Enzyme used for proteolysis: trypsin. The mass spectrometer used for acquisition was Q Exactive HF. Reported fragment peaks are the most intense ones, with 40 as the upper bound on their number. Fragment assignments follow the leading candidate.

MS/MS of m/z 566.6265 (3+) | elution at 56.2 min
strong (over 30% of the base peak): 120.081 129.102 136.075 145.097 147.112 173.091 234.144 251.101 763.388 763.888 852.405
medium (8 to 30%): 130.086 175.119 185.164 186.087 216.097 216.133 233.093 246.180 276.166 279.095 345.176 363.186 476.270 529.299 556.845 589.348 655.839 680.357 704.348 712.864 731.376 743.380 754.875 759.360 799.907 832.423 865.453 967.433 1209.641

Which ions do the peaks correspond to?
145.097  a(2)
129.102  y(1)-H2O
234.144  y(2)
173.091  b(2)
763.888  y(13)++ iso1
763.388  y(13)++
147.112  y(1)
120.081  imm(F)
704.348  y(12)-NH3++
476.270  y(4)
130.086  y(1)-NH3
363.186  y(3)
216.097  int TN
712.864  y(12)++
754.875  y(13)-NH3++
345.176  y(3)-H2O
589.348  y(5)
216.133  y(2)-H2O
655.839  y(11)++
1209.641  y(10)

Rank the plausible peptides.
TATNTTDKEFLLESK (99%)

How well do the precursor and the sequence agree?
The calculated m/z equals 566.6246; accordingly, the error equals +3.4 ppm.